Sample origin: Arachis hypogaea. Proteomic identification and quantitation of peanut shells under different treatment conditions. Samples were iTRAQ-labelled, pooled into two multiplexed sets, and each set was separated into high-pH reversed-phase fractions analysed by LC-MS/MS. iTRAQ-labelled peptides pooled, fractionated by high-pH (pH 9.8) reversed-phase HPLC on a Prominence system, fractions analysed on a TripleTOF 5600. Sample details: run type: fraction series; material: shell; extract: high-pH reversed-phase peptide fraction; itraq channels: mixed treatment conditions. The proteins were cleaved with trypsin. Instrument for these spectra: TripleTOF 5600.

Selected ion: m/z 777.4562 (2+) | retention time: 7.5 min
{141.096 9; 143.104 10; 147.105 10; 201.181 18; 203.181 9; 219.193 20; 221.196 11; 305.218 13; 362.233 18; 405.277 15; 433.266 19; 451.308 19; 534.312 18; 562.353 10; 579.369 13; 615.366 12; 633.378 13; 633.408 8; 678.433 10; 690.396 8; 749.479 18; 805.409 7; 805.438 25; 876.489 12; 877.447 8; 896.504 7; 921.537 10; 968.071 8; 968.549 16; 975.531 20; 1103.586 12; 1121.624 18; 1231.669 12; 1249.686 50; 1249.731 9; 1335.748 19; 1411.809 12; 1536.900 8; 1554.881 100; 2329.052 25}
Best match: (+304.21)-GATVGDAVQK(+304.21), 99%
Chemical formula: C53[13C]14H116N18[15N]2O21; Theoretical neutral mass: 1552.9034 Da; Precursor mass error: -3.6 ppm; Explained intensity: 41%; Backbone bonds with an ion: 9 of 9; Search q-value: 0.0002; Protein: Mitochondrial phosphate carrier protein (Ahy_B06g084556, A0A444YS77); Protein positions: 327-336; Taxon: Arachis hypogaea; Stretches of unproven order: none
Labelled peaks:
362.233 b1
405.277 a2
433.266 b2
451.308 y1
534.312 b3
562.353 y2-NH3
579.369 y2
615.366 b4-H2O
633.378 b4
678.433 y3
690.396 b5
749.479 y4
805.438 b6
876.489 b7
921.537 y6
975.531 b8
1103.586 b9
1121.624 y8